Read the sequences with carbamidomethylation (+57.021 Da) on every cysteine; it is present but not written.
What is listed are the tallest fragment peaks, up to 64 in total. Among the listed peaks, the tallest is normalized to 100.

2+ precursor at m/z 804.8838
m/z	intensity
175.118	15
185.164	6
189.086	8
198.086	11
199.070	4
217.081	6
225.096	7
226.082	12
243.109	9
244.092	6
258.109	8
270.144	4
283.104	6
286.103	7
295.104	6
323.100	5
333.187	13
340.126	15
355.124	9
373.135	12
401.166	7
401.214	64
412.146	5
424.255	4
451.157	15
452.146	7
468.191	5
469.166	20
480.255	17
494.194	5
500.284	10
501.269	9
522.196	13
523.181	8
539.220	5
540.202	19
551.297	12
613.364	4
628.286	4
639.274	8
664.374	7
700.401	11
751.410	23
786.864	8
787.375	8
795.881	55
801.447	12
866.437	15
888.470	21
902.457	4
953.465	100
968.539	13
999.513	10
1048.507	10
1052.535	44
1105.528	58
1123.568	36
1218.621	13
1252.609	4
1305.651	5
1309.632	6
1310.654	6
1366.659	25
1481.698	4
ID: QNGGEAVSDSLAFTGR - confident
Calculated monoisotopic mass: 1607.7540 Da | Error: -0.6 ppm | Intensity explained: 54% | Bonds covered: 13 of 15 | Protein: Uncharacterized protein aq_1259 (aq_1259, O67300) | Protein positions: 247-262 | Neutral mass: 1607.753 Da | Order not shown by the fragments: Q1-N2, T14-G15
Interpreted peaks: y1 at 175.12; b2-H2O at 225.10; b2-NH3 at 226.08; b2 at 243.11; internal GGE at 244.09; internal GEA at 258.11; b3-NH3 at 283.10; y3 at 333.19; b4-NH3 at 340.13; b5-NH3 at 469.17; y4 at 480.26; b6-H2O at 539.22; b6-NH3 at 540.20; y5 at 551.30; b7-NH3 at 639.27; y6 at 664.37; y7 at 751.41; p-H2O²⁺ at 795.88; y8 at 866.44; y9 at 953.47; y10 at 1052.54; y11 at 1123.57; y12 at 1252.61; y13 at 1309.63; y14 at 1366.66

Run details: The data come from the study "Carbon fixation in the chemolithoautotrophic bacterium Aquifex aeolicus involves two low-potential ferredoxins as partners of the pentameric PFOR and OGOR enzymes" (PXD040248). In terms of species, the sample is from Aquifex aeolicus. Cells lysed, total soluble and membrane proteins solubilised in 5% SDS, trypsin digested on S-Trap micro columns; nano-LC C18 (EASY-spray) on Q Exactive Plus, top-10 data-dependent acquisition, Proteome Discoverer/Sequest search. Sample conditions: strain: VF5; material: cells; medium: SME mineral medium with thiosulfate under H2/CO2; time: late exponential phase; extract: total protein extract (5% SDS), S-Trap digestion. Enzymatic digestion was performed using trypsin. Precursor fragmentation: HCD.